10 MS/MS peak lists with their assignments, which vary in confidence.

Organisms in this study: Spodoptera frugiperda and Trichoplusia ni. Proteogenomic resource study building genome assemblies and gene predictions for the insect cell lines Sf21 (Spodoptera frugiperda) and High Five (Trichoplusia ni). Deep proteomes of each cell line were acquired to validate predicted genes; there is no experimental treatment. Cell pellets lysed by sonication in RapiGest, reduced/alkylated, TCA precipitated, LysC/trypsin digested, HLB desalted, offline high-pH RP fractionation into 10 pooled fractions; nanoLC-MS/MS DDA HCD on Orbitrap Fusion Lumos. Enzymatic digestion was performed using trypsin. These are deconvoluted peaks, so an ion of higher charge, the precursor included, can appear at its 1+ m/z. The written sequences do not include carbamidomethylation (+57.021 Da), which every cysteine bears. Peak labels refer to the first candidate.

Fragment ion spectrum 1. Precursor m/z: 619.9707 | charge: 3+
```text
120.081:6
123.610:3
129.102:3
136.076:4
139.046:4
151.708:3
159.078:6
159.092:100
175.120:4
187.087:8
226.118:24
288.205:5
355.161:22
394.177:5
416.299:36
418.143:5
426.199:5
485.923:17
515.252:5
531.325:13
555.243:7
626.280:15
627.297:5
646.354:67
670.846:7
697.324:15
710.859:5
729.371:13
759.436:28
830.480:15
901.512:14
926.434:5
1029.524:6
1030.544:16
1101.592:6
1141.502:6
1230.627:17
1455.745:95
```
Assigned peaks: y3 (416.299), y4 (531.325), y5 (646.354), y6 (759.436), y7 (830.480), y8 (901.512), y9 (1030.544), y10 (1101.592), y11 (1230.627), y13 (1455.745), y13(3+) (485.923), y1-H2O (129.102), y12-H2O(2+) (670.846), PQ internal (226.118), PQE internal (355.161), PQEA internal (426.199), PQEAE internal (555.243), PQEAEA internal (626.280), immonium W (159.092)
Potential peptides: {"ESWPQEAEAAIN(deam)DIRK": "confident"}
Precursor mass error: -0.1 ppm

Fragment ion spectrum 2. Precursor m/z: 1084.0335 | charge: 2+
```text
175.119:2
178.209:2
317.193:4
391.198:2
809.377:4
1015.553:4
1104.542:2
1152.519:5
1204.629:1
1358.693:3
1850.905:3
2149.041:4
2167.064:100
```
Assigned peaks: y1 (175.119), y3 (317.193), y9 (1015.553), y12 (1358.693), b3 (391.198), b7 (809.377), b10 (1152.519), precursor (2167.064)
Potential peptides: {"YVQLPADEVDTQLLQDAAR and a sodium ion in place of a proton (+21.982 Da), position not fixed by the fragments": "tentative"}

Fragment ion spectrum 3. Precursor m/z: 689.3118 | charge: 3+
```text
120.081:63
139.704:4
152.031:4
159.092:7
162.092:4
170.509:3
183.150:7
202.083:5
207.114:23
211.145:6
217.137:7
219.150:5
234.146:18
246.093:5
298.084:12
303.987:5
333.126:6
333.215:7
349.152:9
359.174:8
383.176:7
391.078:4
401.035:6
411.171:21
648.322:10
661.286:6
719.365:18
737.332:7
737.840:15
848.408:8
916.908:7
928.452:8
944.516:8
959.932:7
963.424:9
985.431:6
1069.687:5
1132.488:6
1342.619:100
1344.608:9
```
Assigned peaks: y2 (234.146), y3 (333.215), y6 (648.322), y7 (719.365), y8 (848.408), y10 (1132.488), y12 (1342.619), y13(2+) (737.332), y17(2+) (959.932), b3 (349.152), a2 (207.114), PI-CO internal (183.150), SN internal (202.083), PI internal (211.145), NM internal (246.093), SNM internal (333.126), NML internal (359.174), immonium F (120.081)
Potential peptides: {"FSNMLMPIFDEAADEVSK plus a sodium ion in place of a proton (+21.982 Da), site not determined": "fairly confident"}

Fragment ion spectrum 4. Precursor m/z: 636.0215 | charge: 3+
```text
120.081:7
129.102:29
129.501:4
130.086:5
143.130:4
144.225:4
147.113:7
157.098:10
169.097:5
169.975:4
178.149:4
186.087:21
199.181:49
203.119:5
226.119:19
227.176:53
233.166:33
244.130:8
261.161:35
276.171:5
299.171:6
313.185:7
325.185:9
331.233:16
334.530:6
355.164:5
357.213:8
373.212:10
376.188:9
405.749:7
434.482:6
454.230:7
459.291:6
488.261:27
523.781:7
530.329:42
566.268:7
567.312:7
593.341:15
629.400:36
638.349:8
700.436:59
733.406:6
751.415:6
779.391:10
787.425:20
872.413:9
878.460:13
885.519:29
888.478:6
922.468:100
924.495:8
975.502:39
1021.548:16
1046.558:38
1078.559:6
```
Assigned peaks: y1 (147.113), y3 (331.233), y4 (459.291), y5 (530.329), y6 (629.400), y7 (700.436), y9 (885.519), b2 (244.130), b3 (357.213), b5 (593.341), b7 (751.415), b10 (922.468), b11 (1021.548), b12 (1078.559), y1-H2O (129.102), y1-NH3 (130.086), b2-H2O (226.119), b7-H2O (733.406), GV internal (157.098), GQ internal (186.087), LL-CO internal (199.181), LL internal (227.176), QAV internal (299.171), AQL internal (313.185)
Potential peptides: {"(carb)-SLLVHSAGGGVGQAVAQLAK": "fairly confident"}
Precursor mass error: -0.3 ppm

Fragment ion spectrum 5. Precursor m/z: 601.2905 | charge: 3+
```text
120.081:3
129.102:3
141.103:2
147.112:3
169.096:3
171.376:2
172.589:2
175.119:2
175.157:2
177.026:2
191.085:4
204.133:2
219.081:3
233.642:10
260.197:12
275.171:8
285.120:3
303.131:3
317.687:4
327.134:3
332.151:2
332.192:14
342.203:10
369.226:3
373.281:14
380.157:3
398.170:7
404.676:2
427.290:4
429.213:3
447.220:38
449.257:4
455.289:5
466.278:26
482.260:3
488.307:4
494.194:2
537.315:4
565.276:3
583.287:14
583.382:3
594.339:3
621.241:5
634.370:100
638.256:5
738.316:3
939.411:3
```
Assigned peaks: y1 (175.119), y3 (369.226), y4 (466.278), y4(2+) (233.642), y5 (537.315), y6 (634.370), y6(2+) (317.687), b2 (219.081), b7 (738.316), y4-NH3 (449.257), b6-H2O (621.241), a2 (191.085), PA-CO internal (141.103), PA internal (169.096), SNT-H2O internal (285.120), SNT internal (303.131), immonium F (120.081)
Potential peptides: {"M(ox)AN(deam)GFTVSNTQPAPPPR": "leaning"}

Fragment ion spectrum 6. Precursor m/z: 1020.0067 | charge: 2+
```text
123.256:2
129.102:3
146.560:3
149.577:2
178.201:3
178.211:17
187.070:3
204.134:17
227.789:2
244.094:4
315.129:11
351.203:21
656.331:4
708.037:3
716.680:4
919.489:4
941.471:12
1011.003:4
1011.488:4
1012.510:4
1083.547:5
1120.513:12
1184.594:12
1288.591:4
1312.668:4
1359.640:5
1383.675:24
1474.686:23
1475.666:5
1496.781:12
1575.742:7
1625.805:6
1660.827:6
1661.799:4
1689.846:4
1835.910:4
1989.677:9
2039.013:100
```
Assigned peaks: -
Potential peptides: no confident match

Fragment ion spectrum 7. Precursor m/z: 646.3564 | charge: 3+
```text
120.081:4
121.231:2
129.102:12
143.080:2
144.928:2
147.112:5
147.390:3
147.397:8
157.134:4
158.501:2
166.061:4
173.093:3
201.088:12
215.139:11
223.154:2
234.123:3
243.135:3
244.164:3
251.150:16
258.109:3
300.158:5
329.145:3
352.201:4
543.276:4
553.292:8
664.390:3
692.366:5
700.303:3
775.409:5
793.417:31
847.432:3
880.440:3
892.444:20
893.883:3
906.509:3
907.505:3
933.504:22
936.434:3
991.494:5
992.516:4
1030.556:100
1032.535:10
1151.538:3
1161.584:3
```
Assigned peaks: y1 (147.112), y8 (933.504), y9 (1030.556), b2 (251.150), b3 (352.201), b6 (664.390), b7 (793.417), b8 (906.509), y1-H2O (129.102), y12-NH3(2+) (692.366), b7-H2O (775.409), a2 (223.154), TI internal (215.139), EL internal (243.135), QE internal (258.109), EVA internal (300.158), AQE internal (329.145), immonium F (120.081), b8 13C (907.505)
Potential peptides: {"LHTIAQELPPDKFEVAK selected as M+1": "fairly confident"}

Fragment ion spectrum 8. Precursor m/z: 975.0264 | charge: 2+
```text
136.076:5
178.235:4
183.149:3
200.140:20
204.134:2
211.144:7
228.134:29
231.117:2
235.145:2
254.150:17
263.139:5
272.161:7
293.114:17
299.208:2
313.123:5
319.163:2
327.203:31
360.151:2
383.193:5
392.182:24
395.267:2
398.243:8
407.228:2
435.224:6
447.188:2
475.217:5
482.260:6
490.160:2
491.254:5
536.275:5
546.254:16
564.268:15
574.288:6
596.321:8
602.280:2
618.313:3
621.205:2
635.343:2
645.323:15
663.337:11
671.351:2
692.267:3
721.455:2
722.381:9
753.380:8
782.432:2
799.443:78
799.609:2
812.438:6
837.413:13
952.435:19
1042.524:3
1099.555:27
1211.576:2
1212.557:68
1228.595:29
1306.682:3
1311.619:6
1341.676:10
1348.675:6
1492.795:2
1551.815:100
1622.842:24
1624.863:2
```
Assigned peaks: y2 (204.134), y3 (319.163), y7 (799.443), y10 (1042.524), y11 (1099.555), y12 (1228.595), y13 (1341.676), y13(2+) (671.351), y15 (1551.815), y16 (1622.842), b2 (228.134), b3 (327.203), b4 (398.243), b7 (721.455), y12-NH3 (1211.576), a2 (200.140), a3 (299.208), PL-CO internal (183.149), PL internal (211.144), APLI internal (395.267)
Potential peptides: {"NLVAPLIEGGADPNIRN(deam)GK": "fairly confident"}
Precursor mass error: +0.2 ppm

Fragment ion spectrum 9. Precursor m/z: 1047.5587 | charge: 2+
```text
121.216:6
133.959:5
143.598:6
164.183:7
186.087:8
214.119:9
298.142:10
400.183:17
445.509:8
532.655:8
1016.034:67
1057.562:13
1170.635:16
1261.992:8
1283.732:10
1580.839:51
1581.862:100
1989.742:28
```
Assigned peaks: y9 (1057.562), y10 (1170.635), y11 (1283.732), y14 (1580.839), b2 (214.119), b4 (400.183), PAE internal (298.142)
Potential peptides: {"VNADIPAEILNNVAALHYR selected as M+1": "fairly confident"}

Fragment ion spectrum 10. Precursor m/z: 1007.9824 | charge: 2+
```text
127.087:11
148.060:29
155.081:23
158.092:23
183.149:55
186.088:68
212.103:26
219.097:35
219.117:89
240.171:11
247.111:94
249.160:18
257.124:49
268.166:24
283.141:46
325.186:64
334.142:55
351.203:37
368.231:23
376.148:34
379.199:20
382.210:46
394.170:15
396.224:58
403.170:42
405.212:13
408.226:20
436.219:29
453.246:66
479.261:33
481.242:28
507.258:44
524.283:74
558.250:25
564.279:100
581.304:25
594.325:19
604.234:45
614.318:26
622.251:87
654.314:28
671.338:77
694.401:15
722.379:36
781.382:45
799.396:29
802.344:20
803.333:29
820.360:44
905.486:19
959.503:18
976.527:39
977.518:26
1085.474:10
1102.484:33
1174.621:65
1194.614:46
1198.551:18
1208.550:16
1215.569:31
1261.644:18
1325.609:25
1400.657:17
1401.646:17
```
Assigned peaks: y1 (148.060), y2 (219.097), y6 (614.318), y7 (671.338), y8 (799.396), y12 (1194.614), b2 (247.111), b3 (334.142), b6 (622.251), b8 (820.360), b11 (1102.484), b12 (1215.569), b14 (1400.657), y7-NH3 (654.314), y8-H2O (781.382), b4-H2O (403.170), b6-CH4SO (558.250), b6-H2O (604.234), b8-H2O (802.344), b8-NH3 (803.333), b12-NH3 (1198.551), b13-H2O (1325.609), a2 (219.117), GP-CO internal (127.087), GP internal (155.081), NA-CO internal (158.092), NA internal (186.088), PN internal (212.103), NAA internal (257.124), GPI internal (268.166), PNA internal (283.141), PIN internal (325.186), SSNS internal (376.148), GPIN internal (382.210), PNAL internal (396.224), PTPNA internal (481.242), PNALQ internal (524.283), PNALQG internal (581.304), PTPNAL internal (594.325)
Potential peptides: {"M(ox)VSSNSPTPNALQGPINAAE selected as M+1": "confident"}